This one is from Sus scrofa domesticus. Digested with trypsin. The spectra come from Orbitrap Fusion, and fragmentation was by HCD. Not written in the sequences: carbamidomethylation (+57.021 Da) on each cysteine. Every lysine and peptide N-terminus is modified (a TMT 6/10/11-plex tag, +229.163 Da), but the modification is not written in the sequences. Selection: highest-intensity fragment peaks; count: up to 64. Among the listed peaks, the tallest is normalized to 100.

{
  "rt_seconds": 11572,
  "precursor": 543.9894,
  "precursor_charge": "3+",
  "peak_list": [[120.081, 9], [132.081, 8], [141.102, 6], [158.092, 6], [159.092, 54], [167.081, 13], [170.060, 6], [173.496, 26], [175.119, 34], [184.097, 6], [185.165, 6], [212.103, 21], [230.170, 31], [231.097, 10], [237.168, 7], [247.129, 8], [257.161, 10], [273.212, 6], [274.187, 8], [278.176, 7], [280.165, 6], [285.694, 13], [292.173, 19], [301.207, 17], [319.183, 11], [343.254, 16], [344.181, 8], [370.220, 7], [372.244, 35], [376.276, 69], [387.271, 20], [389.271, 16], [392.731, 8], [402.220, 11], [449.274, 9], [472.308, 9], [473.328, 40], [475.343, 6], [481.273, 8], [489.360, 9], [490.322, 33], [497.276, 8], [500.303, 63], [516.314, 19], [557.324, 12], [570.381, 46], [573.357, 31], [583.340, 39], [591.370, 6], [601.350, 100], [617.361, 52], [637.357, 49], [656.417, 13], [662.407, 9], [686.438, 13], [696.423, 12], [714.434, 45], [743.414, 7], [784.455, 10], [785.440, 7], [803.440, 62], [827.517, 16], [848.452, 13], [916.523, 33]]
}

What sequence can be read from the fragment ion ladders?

The 3+ precursor ion, m/z 543.9894, has neutral mass 1628.946 Da.

y ladder from the C-terminus, baseline water + proton = 19.018:
y1 175.119: +156.101 = R
y2 274.187: +99.068 = V
y3 387.271: +113.084 = L/I
y4 516.314: +129.043 = E
y5 617.361: +101.047 = T
y6 803.440: +186.079 = W
y7 916.523: +113.083 = L/I
Subtracting the last y ion from MH+: 713.43 = a gap, left open

b series | from N-terminus | start H+ (1.007):
b1 301.207: +300.200 = A with the terminal +229.16
b2 372.244: +71.037 = A
b3 500.303: +128.059 = Q
b4 601.350: +101.047 = T
b5 714.434: +113.084 = L/I
b6 827.517: +113.083 = L/I

The matched peptide reads AAQTLLWTELVR and has a calculated mass of 1628.945 Da. Note that the steps do not separate L from I.

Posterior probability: 99%
Identified fragments:
  158.092 y1-17
  159.092 immonium W
  175.119 y1
  230.170 whole tag
  231.097 internal TE
  257.161 y2-17
  273.212 a1
  274.187 y2
  301.207 b1
  344.181 internal TEL
  372.244 b2
  387.271 y3
  402.220 y6^2+
  472.308 a3
  500.303 b3
  516.314 y4
  557.324 y9-17^2+
  573.357 a4
  583.340 b4-18
  601.350 b4
  617.361 y5
  686.438 a5
  696.423 b5-18
  714.434 b5
  803.440 y6
  827.517 b6
  916.523 y7